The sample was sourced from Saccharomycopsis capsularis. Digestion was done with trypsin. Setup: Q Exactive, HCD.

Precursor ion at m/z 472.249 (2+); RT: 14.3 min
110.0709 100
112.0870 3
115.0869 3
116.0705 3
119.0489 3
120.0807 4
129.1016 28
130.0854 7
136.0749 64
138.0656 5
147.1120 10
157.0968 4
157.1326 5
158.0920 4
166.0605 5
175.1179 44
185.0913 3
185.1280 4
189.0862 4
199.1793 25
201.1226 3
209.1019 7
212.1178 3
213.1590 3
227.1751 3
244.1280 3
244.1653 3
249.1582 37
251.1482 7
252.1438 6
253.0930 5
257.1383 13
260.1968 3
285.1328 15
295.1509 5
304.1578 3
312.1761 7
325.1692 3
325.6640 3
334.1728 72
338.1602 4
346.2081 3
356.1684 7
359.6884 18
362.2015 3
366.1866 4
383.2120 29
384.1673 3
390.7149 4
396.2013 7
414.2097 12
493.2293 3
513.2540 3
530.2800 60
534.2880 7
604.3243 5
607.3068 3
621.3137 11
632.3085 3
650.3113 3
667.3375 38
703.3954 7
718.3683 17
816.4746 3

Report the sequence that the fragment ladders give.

The precursor has m/z 472.249 and charge 2+, which gives a neutral mass of 942.483 Da.

In the y series, reading runs from the C-terminus and begins at water plus a proton (19.018):
y1 175.1179: +156.1001 = R
y2 312.1761: +137.0582 = H
y3 383.2120: +71.0359 = A
y4 530.2800: +147.0680 = F
y5 667.3375: +137.0575 = H
Delta (MH+ - last y): 276.15 = possibly L/I + Y

From these steps alone: {276.15}HFAHR.

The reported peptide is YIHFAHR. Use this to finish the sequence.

The gap of 276.15 is YI, calculated 276.147.
Whole peptide: calculated 942.482 Da, measured 942.483.

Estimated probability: 99%
Peaks accounted for:
175.12: y1
312.18: y2
383.21: y3
530.28: y4
667.34: y5
334.17: y5²⁺
390.71: y6²⁺
414.21: b3
158.09: y1-NH3
295.15: y2-NH3
366.19: y3-NH3
513.25: y4-NH3
650.31: y5-NH3
396.20: b3-H2O
249.16: a2
209.10: internal-AH
251.15: internal-IH
257.14: internal-HF-CO
285.13: internal-HF
356.17: internal-HFA
493.23: internal-HFAH
110.07: imm(H)
112.09: imm(R-NH3)
120.08: imm(F)
136.07: imm(Y)